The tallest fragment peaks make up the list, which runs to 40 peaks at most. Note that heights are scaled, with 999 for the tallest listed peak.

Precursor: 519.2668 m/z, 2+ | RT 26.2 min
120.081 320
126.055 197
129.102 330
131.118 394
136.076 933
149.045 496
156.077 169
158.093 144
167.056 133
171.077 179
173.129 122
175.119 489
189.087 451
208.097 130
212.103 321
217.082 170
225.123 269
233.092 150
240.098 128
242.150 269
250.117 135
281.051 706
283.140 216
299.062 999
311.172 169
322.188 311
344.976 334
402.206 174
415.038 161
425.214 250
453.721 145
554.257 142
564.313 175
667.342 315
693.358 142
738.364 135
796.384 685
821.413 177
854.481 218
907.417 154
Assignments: y1+ +R 175.12; y3+ +SY 425.21; y4+ +E 554.26; y5+ +L 667.34; y6+ +E 796.38; b2+ +LQ 242.15; y1-NH3+ 158.09; y7-NH3+ 907.42; y7-H2O++ 453.72; b2-NH3+ 225.12; imm(Y) 136.08
Best candidate: LQELESYR, secure
Elemental formula: C45H72N12O16
Error: +0.1 ppm
Explained intensity: 33%
Bonds covered: 5 of 7
Protein match: Dehydrogenase/reductase SDR family member 6 (Bdh2, Q8JZV9)
Measured neutral mass: 1036.519 Da

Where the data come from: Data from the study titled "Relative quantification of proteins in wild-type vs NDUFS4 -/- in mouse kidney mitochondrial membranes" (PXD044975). Species: Mus musculus. The study examines how loss of complex I subunit NDUFS4, in a mouse model of Leigh syndrome, affects complex I structure, assembly and function. This dataset gives label-free relative quantification of proteins in kidney mitochondrial membranes from wild-type and ndufs4 knockout littermates, with repeated injections of one sample per genotype. Kidney mitochondrial membranes (20 µg) digested with trypsin in 0.5% deoxycholate for 48 h; deoxycholate removed by ethyl acetate extraction; nano C18 reverse-phase LC, 84 min gradient; Q Exactive Plus, HCD top-10 DDA, label-free. The sample: material: kidney mitochondrial membranes; genotype: Ndufs4 knockout (-/-); health: Leigh syndrome model; time: age 4-5 weeks. Digested with trypsin. How were the ions fragmented? By HCD.